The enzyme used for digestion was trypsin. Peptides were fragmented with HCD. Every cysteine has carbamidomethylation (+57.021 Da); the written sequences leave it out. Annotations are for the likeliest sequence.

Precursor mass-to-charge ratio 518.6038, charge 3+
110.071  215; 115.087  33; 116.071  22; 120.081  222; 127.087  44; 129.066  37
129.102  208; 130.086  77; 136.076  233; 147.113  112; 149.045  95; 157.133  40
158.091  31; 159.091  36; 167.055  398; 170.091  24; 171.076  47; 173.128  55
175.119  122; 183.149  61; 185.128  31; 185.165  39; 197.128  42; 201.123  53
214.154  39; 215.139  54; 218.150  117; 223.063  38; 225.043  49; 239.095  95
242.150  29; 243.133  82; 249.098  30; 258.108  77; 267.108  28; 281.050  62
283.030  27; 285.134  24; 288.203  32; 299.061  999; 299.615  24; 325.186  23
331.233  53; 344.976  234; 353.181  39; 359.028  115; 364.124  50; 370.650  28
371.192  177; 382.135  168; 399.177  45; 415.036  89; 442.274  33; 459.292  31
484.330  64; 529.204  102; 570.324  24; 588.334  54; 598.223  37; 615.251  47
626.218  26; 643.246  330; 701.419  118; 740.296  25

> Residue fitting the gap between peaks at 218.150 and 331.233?
Peak-to-peak difference 113.083; matches leucine or isoleucine (L/I), residue mass 113.084.

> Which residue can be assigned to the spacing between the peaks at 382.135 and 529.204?
Delta = 147.069; match: phenylalanine (F) (residue mass 147.068).

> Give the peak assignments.
m/z 147.11: y(1)
m/z 218.15: y(2)
m/z 331.23: y(3)
m/z 459.29: y(4)
m/z 588.33: y(5)
m/z 701.42: y(6)
m/z 382.14: b(3)
m/z 529.20: b(4)
m/z 643.25: b(5)
m/z 740.30: b(6)
m/z 370.65: b(6)(2+)
m/z 129.10: y(1)-H2O
m/z 130.09: y(1)-NH3
m/z 201.12: y(2)-NH3
m/z 570.32: y(5)-H2O
m/z 364.12: b(3)-H2O
m/z 626.22: b(5)-NH3
m/z 615.25: a(5)
m/z 325.19: int NPL
m/z 353.18: int LEQ-H2O
m/z 371.19: int LEQ
m/z 399.18: int HFN
m/z 110.07: H immonium
m/z 120.08: F immonium

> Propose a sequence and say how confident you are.
DEHFNPLLEQIAK - very high, 99%